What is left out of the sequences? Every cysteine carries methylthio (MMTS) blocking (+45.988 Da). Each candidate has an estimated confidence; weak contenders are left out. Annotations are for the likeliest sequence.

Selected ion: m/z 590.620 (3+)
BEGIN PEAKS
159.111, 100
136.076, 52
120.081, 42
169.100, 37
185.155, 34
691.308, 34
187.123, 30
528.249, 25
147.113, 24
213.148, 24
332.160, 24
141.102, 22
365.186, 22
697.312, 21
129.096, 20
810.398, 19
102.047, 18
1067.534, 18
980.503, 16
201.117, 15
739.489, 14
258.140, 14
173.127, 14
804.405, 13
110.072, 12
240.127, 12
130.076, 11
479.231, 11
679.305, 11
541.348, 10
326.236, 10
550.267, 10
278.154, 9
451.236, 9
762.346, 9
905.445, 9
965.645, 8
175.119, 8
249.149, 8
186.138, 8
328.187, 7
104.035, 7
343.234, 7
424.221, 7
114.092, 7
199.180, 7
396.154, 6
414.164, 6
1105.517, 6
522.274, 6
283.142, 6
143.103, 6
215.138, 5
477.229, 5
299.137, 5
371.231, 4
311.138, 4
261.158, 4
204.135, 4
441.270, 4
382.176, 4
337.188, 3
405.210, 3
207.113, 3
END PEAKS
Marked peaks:
y1 +K	147.113
y2 +M	278.154
y3 +S	365.186
y4 +Y	528.249
y5 +Y	691.308
y6 +L	804.405
y7 +T	905.445
y9 +AE	1105.517
b2-H2O	169.100
b4-H2O	337.188
a2	159.111
internal TL	215.138
internal YF-CO	283.142
internal YF	311.138
internal PAY	332.160
internal AYF	382.176
internal YYS-H2O	396.154
internal YYS	414.164
internal PAYF	479.231
internal PAYFA	550.267
internal PAYFAE	679.305
immonium F	120.081
immonium Y	136.076
Candidates:
#1 SVPAYFAETLYYSMK (prob. 99%)
Elemental formula: C84H120N16O24S
Monoisotopic mass: 1768.8382 Da
Measured neutral mass: 1768.838 Da

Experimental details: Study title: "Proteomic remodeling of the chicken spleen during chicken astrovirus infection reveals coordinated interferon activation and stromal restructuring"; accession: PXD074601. Taxonomy: Gallus gallus. Experimental condition: strain: specific-pathogen-free White Leghorn; material: spleen; time: 4 days post-infection. The digestion used trypsin. Instrument = Q Exactive.